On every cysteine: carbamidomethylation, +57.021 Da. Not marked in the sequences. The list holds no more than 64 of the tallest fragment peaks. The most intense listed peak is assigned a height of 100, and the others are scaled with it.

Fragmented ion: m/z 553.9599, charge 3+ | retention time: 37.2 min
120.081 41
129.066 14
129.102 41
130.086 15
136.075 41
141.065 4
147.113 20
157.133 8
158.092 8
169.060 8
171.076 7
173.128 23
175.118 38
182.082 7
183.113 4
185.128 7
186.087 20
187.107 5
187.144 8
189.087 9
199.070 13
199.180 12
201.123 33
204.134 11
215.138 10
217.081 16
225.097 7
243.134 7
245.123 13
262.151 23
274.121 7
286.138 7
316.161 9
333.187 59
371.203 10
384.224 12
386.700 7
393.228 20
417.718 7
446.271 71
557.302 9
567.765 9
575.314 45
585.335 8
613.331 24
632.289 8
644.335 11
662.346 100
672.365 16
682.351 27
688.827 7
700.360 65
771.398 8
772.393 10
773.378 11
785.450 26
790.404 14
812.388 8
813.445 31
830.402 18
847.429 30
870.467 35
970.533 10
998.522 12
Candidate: VDRLESLGQSELASR
Conf.: confident
Modifications: none
Chemical formula: C68H118N22O26
Calculated monoisotopic mass: 1658.8588 Da
Backbone bonds with an ion: 11 of 14
Source protein: Maspardin (SPG21, Q9NZD8)
Protein positions: 185-199
Species: Homo sapiens
Peak identities:
mz,ion
157.133,internal-LA-CO
158.092,y1-NH3
173.128,internal-SL-CO
175.118,y1
183.113,internal-SL-H2O
185.128,internal-LA
186.087,internal-GQ
187.107,a2
189.087,internal-ES-CO
199.070,internal-ES-H2O
201.123,internal-SL
215.138,internal-LE-CO
217.081,internal-ES
243.134,internal-LE
245.123,y2-NH3
262.151,y2
316.161,y3-NH3
333.187,y3
371.203,b3
386.700,y7-H2O++
446.271,y4
557.302,y5-H2O
575.314,y5
585.335,a5
613.331,b5
644.335,y6-H2O
662.346,y6
672.365,a6
682.351,b6-H2O
700.360,b6
772.393,y7-H2O
773.378,y7-NH3
785.450,a7
790.404,y7
813.445,b7
830.402,y8-NH3
847.429,y8
870.467,b8
970.533,a9
998.522,b9

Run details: Sampled organism(s): Homo sapiens. The sample: clinical group: rheumatoid arthritis; material: CD14+ monocytes; treatment: tocilizumab; time: 4 months; method: LC-MS/MS Q Exactive. Fragment ions were generated by HCD.